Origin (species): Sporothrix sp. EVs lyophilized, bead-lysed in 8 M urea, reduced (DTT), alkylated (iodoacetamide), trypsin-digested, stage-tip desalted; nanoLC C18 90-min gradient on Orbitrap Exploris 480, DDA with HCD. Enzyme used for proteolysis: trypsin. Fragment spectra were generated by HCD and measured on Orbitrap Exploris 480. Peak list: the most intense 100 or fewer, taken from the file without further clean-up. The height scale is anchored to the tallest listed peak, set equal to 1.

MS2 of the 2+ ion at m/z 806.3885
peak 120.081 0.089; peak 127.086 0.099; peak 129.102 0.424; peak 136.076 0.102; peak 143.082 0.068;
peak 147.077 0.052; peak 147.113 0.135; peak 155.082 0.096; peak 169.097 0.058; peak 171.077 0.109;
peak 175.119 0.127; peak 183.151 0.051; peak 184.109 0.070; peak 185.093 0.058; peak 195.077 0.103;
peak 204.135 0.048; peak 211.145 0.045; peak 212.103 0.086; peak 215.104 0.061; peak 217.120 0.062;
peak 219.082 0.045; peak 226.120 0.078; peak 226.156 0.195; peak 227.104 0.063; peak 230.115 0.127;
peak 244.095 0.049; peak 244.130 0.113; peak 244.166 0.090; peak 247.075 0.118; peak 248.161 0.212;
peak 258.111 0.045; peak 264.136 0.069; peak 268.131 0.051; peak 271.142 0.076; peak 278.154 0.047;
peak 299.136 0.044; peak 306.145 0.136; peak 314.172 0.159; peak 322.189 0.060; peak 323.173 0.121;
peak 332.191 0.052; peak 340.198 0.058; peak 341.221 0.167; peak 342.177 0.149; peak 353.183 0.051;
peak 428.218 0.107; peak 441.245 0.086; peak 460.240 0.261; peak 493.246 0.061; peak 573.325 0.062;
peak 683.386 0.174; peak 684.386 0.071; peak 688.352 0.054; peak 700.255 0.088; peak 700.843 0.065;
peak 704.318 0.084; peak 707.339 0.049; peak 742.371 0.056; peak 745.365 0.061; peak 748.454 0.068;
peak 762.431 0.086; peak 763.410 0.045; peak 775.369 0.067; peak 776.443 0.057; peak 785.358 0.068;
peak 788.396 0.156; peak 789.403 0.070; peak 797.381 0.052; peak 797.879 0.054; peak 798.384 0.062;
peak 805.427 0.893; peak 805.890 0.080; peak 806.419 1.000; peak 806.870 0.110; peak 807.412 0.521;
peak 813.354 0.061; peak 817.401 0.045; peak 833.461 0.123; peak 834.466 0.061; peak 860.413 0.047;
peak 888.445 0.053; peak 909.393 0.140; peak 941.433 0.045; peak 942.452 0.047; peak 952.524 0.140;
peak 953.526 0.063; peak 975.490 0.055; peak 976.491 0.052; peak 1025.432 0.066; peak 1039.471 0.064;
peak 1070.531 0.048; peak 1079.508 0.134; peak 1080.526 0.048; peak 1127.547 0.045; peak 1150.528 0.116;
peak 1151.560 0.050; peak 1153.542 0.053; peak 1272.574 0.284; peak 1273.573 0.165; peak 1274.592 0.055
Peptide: NPKPEWGDDIPDTK [99%]
Molecular formula: C71H106N18O25 | Theoretical neutral mass: 1610.7577 Da | Error: +3.0 ppm | Explained intensity: 22% | Protein match: asparagine synthase (glutamine-hydrolyzing) (ASN1, A0ABP0C5L0) | Precursor neutral mass: 1610.762 Da | Stretches of unproven order: N1-P2, P4-D8, P11-D12
Interpreted peaks: y1-H2O 129.102, y1 147.113, a2 184.109, b2-NH3 195.077, b2 212.103, y2 248.161, b3-H2O 322.189, b3-NH3 323.173, b3 340.198, y4 460.240, y5 573.325, y6 688.352, internal-PEWGDD 700.255, y12 2+ 700.843, parent-H2O 2+ 797.381, parent-H2O 2+ iso1 797.879, parent-H2O 2+ iso2 798.384, y11 1272.574, y11 iso1 1273.573